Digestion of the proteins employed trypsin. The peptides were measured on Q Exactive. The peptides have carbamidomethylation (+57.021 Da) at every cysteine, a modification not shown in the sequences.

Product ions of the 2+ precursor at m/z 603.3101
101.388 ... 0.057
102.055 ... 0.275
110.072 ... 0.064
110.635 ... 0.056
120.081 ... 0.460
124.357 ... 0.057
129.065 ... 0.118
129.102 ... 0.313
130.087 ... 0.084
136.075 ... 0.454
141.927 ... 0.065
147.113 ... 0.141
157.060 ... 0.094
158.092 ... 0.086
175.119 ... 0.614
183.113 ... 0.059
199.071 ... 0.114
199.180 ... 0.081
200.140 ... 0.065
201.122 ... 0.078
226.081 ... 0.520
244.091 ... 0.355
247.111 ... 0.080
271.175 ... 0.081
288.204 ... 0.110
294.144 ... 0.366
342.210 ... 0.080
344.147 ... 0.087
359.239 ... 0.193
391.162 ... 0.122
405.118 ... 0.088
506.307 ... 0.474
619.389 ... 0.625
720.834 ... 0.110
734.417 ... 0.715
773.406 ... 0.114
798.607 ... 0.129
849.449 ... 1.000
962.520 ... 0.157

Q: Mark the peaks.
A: 175.119 [y1 +R] | 288.204 [y2 +L] | 359.239 [y3 +A] | 506.307 [y4 +F] | 619.389 [y5 +L] | 734.417 [y6 +D] | 849.449 [y7 +D] | 962.520 [y8 +I] | 244.091 [b2 +EN] | 158.092 [y1-NH3] | 271.175 [y2-NH3] | 342.210 [y3-NH3] | 226.081 [b2-H2O] | 102.055 [a1] | 120.081 [imm F]

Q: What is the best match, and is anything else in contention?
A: ENIDDLFALR (high)

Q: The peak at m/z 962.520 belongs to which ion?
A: m/z 962.520 corresponds to y8, i.e. the last 8 residues (IDDLFALR), charge 1+.

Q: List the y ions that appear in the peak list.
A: y1, y2, y3, y4, y5, y6, y7 and y8.